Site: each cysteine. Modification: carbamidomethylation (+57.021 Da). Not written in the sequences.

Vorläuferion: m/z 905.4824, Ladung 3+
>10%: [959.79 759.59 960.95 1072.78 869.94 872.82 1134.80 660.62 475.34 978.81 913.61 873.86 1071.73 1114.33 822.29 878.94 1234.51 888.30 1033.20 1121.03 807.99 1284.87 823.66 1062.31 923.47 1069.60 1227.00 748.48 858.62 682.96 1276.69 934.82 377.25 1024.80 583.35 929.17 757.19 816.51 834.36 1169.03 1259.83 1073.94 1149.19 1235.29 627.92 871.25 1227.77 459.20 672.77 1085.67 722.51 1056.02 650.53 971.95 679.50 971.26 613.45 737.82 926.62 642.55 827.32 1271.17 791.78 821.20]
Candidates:
* NM[+15.9949]NVVQRPCIEDGLLSLVLEAVTK, probability 0.99
Mods: oxidation on M2
Elemental formula: C116H200N32O38S2
Share of listed intensity explained: 40%
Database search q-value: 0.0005
Species: Trypanosoma brucei
Neutral mass: 2713.425 Da
Order not shown by the fragments: N1-V4, V5-R7, P8-L14, L19-E20, A21-V22
Peaks accounted for: y9 at 959.79, y7 at 759.59, y9 13C at 960.95, y10 at 1072.78, y8 at 872.82, y6 at 660.62, b4 at 475.34, b17 2+ at 978.81, b14 2+ at 822.29, b22 2+ at 1234.51, y20 2+ at 1121.03, b23 2+ at 1284.87, b7 at 858.62, y17 2+ at 929.17, y10 13C at 1073.94, b20 2+ at 1149.19, b11 2+ or y13 2+ at 679.50, y6-H2O at 642.55

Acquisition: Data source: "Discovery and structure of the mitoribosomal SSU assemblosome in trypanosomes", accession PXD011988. Source organism: Trypanosoma brucei brucei TREU927. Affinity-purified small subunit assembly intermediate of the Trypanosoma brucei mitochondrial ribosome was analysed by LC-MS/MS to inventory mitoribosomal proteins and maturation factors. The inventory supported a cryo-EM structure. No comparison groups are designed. Conditions of this sample: strain: TREU927; material: affinity-purified mitoribosomal small subunit assembly intermediate. Proteins were cut into peptides with trypsin. Mass spectrometer used: LTQ Orbitrap Elite. MS2 resolution: low (0.5 m/z tolerance).